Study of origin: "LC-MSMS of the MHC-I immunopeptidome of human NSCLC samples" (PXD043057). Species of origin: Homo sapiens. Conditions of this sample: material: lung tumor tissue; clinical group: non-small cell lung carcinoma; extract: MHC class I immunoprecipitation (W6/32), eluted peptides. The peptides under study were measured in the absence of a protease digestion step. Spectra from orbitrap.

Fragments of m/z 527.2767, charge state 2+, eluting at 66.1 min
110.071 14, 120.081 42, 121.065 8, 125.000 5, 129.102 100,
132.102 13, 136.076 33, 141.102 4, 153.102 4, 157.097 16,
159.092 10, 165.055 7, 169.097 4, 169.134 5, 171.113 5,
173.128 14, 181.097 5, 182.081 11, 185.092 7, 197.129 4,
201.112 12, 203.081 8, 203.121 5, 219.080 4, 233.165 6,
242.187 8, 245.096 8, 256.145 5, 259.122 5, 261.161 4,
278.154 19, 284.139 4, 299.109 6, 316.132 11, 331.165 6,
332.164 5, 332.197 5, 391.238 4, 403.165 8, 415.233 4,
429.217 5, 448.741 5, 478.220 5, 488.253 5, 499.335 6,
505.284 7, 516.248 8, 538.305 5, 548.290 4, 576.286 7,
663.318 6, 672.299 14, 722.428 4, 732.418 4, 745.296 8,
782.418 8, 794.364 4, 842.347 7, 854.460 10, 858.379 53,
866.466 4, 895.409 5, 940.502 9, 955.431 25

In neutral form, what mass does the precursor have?
Multiplying (m/z − 1.00728) by 2 gives a neutral mass of 1052.539 Da.

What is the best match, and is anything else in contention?
SPM[Oxidation]ALFLKM (99%)

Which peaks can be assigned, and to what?
  120.081 imm(F)
  157.097 a2
  185.092 b2
  278.154 y2
  391.238 y3
  403.165 b4
  488.253 a5
  516.248 b5
  538.305 y4
  663.318 b6
  722.428 y6